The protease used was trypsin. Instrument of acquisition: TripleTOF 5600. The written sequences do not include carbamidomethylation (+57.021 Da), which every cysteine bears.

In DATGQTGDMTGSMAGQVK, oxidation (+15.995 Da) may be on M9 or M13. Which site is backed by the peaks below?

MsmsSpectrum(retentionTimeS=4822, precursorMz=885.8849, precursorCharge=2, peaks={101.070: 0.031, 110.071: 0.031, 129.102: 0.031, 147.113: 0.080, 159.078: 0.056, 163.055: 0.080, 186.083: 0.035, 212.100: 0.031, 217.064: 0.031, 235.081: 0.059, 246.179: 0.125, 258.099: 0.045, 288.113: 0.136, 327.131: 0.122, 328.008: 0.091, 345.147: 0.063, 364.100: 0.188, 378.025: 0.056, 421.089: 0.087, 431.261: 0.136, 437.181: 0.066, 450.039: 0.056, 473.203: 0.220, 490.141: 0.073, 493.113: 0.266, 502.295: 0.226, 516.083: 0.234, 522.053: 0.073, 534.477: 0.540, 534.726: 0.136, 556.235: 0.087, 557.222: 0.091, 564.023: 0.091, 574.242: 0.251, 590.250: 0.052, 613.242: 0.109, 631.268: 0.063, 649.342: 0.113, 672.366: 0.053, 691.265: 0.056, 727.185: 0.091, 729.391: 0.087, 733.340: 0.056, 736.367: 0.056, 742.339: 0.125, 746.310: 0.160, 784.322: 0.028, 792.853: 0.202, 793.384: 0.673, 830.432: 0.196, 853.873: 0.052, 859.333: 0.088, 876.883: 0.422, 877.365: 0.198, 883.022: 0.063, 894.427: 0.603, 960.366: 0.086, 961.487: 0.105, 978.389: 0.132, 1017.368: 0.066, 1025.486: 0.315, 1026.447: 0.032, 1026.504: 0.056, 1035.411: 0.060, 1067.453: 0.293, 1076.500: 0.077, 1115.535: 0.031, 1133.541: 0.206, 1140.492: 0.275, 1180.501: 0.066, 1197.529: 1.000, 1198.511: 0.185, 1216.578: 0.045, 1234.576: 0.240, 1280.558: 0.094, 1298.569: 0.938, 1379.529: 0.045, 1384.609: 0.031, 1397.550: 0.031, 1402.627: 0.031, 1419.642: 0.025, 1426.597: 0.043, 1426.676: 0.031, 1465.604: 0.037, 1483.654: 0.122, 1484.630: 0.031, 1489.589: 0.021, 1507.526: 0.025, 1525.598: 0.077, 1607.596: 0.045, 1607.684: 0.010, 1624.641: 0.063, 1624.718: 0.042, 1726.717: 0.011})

The ions y8 at 793.384, y9 at 894.427 and b10 at 978.389 fit M13 and not M9. M13 is the site: DATGQTGDMTGSM(ox)AGQVK.

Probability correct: 99%
Ions assigned: 101.070 = imm Q, 129.102 = y1-H2O, 147.113 = y1, 159.078 = a2, 246.179 = y2, 327.131 = b4-H2O, 345.147 = b4, 431.261 = y4, 473.203 = b5, 502.295 = y5, 556.235 = b6-H2O, 557.222 = b6-NH3, 574.242 = b6, 590.250 = y12-H2O²⁺, 631.268 = b7, 649.342 = y6, 672.366 = y7-CH4SO, 729.391 = y8-CH4SO, 736.367 = y7, 742.339 = y15²⁺, 792.853 = y16²⁺, 793.384 = y8, 830.432 = y9-CH4SO, 859.333 = b9-H2O, 876.883 = p-H2O²⁺, 877.365 = p-NH3²⁺, 894.427 = y9, 960.366 = b10-H2O, 978.389 = b10, 1025.486 = y10, 1035.411 = b11, 1076.500 = y11-CH4SO, 1140.492 = y11, 1180.501 = y12-NH3, 1197.529 = y12, 1234.576 = y13-CH4SO, 1280.558 = y13-H2O, 1298.569 = y13, 1379.529 = b15-H2O, 1397.550 = b15, 1483.654 = y15, 1525.598 = b16, 1624.641 = b17